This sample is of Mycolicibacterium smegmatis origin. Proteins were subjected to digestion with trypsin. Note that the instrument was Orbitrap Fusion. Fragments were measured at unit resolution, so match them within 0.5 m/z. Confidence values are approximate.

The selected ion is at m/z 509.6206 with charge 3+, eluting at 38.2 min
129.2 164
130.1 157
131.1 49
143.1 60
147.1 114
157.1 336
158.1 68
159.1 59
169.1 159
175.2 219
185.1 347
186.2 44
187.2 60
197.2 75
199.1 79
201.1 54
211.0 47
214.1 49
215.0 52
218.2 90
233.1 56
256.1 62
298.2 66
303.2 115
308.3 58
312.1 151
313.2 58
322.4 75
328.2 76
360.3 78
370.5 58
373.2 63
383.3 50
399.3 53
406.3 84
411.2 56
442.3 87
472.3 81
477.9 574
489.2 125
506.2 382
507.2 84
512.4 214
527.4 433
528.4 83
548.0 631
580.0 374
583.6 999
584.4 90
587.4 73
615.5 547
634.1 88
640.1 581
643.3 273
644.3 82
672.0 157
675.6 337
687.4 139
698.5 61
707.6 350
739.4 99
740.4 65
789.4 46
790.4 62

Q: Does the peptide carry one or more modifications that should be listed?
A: Modified: yes (oxidation on M14).

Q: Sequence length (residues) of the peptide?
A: Its length is 15 residues.

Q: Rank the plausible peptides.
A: LAIAAAGRPDVVAM[Oxidation]R
Probability correct: 0.99
Not ruled out: nothing close

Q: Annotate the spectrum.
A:
157.1: a2 or y1-18
175.2: y1
185.1: b2
298.2: b3
322.4: y2
411.2: b9^2
580.0: y11^2
615.5: y12^2
672.0: y13^2
707.6: y14^2

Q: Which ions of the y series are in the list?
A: y1, y2, y11, y12, y13 and y14.

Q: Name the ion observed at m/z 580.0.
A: Identity of m/z 580.0: y11^2 - the last 11 residues (AAGRPDVVAMR), charge 2+.

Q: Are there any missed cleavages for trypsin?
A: Missed sites: 0.